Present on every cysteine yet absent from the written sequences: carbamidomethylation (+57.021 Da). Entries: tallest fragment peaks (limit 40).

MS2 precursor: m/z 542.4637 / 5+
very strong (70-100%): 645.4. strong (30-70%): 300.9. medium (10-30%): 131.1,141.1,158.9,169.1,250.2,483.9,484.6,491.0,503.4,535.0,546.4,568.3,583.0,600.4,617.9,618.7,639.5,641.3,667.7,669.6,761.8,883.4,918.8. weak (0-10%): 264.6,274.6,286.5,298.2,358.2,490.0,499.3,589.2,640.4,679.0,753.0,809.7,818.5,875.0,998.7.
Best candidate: GTPASCTTPAENGMVVHTQTDKLHR
How sure: 90%
Modified residues: only the fixed ones | Elemental formula: C111H182N36O39S2 | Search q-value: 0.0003 | Protein match: Formate dehydrogenase subunit alpha (BK022_05315, A0A1S1P3A3) | Location: 75-99 | Neutral mass: 2707.282 Da
Annotated peaks:
| m/z | ion |
|---|---|
| 645.4 | y17^3 |
| 568.3 | y9^2 |
| 761.8 | y13^2 |
| 158.9 | b2 |
| 918.8 | y16^2 |
| 141.1 | b2-H2O |
| 131.1 | a2 |
| 617.9 | y10^2 |
| 883.4 | y15^2 |
| 998.7 | y8 |
| 679.0 | y18^3 |
| 589.2 | y15^3 |

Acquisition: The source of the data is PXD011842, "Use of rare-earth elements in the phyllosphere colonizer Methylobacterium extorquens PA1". Species: Methylorubrum extorquens PA1. Conditions of this sample: strain: PA1; material: bacterial cells. Proteolysis: trypsin. Fragmentation by HCD; spectra measured on Orbitrap Fusion. Fragment tolerance: 0.5 m/z.